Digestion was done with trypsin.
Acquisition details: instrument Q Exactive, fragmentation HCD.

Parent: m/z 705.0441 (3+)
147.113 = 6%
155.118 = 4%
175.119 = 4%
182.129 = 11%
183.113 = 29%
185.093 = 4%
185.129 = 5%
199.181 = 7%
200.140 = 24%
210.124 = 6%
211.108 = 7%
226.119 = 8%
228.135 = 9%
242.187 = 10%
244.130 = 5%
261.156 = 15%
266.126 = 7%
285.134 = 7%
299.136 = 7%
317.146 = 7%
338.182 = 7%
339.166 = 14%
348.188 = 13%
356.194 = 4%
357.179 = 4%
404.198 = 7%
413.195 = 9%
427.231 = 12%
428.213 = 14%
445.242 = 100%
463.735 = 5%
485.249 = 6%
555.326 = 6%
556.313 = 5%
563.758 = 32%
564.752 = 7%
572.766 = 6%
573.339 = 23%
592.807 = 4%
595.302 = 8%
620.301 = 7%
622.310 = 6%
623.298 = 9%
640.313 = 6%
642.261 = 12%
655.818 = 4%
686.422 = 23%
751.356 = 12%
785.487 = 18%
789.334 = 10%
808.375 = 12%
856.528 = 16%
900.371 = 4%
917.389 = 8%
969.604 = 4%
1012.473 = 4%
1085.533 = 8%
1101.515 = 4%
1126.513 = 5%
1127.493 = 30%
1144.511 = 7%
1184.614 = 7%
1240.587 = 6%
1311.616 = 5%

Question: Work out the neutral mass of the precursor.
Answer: It comes to 2112.110 Da, via (m/z − 1.00728) × 3.

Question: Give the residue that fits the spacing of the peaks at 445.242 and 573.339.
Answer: Delta = 128.097; match: lysine (K) (residue mass 128.095).

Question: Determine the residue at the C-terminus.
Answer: Lysine [K].

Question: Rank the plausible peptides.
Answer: QVQFHQGFGDLAVLKPSNK [0.99]

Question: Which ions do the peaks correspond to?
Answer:
147.113 y1+
185.093 int PS
185.129 int LA
200.140 a2+
210.124 b2-H2O+
211.108 b2-NH3+
228.135 b2+
242.187 int LK
244.130 y2-NH3+
261.156 y2+
266.126 int HQ
285.134 int FH
299.136 int PSN
338.182 b3-H2O+
339.166 b3-NH3+
348.188 y3+
356.194 b3+
357.179 int GDLA
404.198 b7-H2O++
413.195 int QFH
427.231 y4-H2O+
428.213 y4-NH3+
445.242 y4+
485.249 b4-H2O+
555.326 y5-H2O+
556.313 y5-NH3+
563.758 b10-H2O++
572.766 b10++
573.339 y5+
620.301 b11-H2O++
622.310 b5-H2O+
623.298 b5-NH3+
655.818 b12-H2O++
686.422 y6+
751.356 b6-NH3+
785.487 y7+
808.375 b7-NH3+
856.528 y8+
969.604 y9+
1012.473 b9-NH3+
1126.513 b10-H2O+
1127.493 b10-NH3+
1144.511 b10+
1240.587 b11-NH3+
1311.616 b12-NH3+

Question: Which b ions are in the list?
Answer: b2, b3 and b10.

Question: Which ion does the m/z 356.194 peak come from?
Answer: The ion at m/z 356.194 is b3+, corresponding to the first 3 residues (QVQ), charge 1+.